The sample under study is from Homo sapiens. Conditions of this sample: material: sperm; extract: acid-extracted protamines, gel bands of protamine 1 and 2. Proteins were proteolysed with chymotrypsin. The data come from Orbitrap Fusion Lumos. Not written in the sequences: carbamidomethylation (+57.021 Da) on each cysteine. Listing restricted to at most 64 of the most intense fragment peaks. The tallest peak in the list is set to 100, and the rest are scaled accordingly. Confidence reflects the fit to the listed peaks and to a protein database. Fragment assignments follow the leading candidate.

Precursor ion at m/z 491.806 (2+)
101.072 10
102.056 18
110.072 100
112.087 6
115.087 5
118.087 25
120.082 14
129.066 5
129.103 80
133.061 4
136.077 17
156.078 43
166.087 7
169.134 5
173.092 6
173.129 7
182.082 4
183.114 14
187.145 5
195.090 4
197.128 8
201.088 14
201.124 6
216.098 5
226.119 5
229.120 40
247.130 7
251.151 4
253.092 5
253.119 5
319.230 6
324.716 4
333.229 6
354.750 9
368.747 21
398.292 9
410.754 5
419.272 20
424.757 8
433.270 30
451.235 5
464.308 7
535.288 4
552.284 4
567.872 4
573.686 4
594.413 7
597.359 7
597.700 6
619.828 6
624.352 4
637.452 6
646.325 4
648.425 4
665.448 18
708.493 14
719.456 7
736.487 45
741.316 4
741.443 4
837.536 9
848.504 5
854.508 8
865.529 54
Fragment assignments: b(8)+ 865.529; b(7)+ 736.487; y(2)-H2O+ 229.120; b(8)++ 433.270; y(1)+ 118.087; b(7)++ 368.747; b(6)+ 665.448; imm. E 102.056; a(7)+ 708.493; b(3)+ 398.292; a(8)+ 837.536; y(8)+ 854.508; b(8)-NH3++ 424.757; b(5)+ 594.413; y(2)+ 247.130; b(7)-NH3+ 719.456; b(6)++ 333.229; a(6)+ 637.452; imm. R-NH3 112.087; b(8)-NH3+ 848.504; b(6)-NH3++ 324.716; b(6)-NH3+ 648.425
Putative peptide: KLRPVAAEV - confident
Mods: none | Formula: C44H79N13O12 | Matched intensity: 42% | Bonds covered: 6 of 8 | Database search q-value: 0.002 | Protein match: Lactotransferrin (LTF, P02788) | Taxon: Homo sapiens | Neutral mass: 981.597 Da